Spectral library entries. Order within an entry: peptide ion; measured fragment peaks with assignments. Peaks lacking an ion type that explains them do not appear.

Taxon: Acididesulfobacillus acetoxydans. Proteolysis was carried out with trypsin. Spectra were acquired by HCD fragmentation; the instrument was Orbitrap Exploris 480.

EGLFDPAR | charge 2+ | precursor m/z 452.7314
102.056 7 a1
120.081 56 immonium F
143.119 9 GL-CO internal
158.092 3 y1-NH3
169.062 10 b2-H2O
171.114 4 GL internal
175.120 31 y1
187.072 13 b2
235.109 5 FD-CO internal
263.104 8 FD internal
300.155 3 b3
326.184 4 y3-NH3
343.211 100 y3
458.238 31 y4
605.308 44 y5
718.384 6 y6
775.410 7 y7
Probability correct: 99%